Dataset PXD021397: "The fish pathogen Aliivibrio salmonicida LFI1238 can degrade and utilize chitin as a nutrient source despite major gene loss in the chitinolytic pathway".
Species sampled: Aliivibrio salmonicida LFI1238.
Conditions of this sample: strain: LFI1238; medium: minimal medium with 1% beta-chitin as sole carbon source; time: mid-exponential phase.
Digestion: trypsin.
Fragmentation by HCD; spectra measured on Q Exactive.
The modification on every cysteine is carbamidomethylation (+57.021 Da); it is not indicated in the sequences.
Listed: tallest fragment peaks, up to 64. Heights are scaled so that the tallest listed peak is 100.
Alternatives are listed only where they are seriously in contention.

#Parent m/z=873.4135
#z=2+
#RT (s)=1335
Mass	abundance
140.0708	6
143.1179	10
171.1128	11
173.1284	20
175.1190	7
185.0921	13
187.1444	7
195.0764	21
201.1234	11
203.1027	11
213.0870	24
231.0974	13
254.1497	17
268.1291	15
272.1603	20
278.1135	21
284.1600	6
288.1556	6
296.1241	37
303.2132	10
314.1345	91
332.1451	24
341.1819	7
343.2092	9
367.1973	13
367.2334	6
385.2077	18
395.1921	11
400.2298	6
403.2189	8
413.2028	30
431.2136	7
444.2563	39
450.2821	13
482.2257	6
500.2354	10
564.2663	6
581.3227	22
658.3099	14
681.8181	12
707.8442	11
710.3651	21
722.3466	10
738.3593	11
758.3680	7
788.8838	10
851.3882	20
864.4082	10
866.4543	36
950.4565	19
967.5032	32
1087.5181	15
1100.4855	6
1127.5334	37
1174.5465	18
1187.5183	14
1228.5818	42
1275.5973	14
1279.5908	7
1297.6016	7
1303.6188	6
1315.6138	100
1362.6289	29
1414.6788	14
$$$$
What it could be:
* ETTVSTCTGVEMFRK, 99%
PTMs: only the fixed ones; Molecular formula: C72H120N20O26S2; Monoisotopic mass: 1744.8124 Da; Precursor mass error: +0.0 ppm; Intensity explained: 56%; Protein's organism: Aliivibrio salmonicida; Precursor neutral mass: 1744.812 Da
Ion assignments:
1315.6138,y11
314.1345,b3-18
1228.5818,y10
1127.5334,y9
866.4543,y7
967.5032,y8
413.2028,b4-18
332.1451,b3
213.0870,b2-18
581.3227,y4
710.3651,y5
173.1284,int TV-28
658.3099,y11^2
1414.6788,y12
450.2821,y3
231.0974,b2
201.1234,int TV
203.1027,a2
707.8442,y12^2
864.4082,parent-18^2
303.2132,y2
500.2354,b5-18
403.2189,a4
758.3680,y13^2
431.2136,b4
1297.6016,y11-18
564.2663,y9^2
288.1556,int TVS
Probably mixed in: GITISTSHVEYDTPAR, 2+, precursor 873.94. Ions: b2 171.1128, y1 175.1190, b3 272.1603, y3 343.2092, y4 444.2563, y6 722.3466, y7 851.3882, y8 950.4565, y9 1087.5181, y10 1174.5465, y11 1275.5973, b12 1303.6188, y12 1362.6289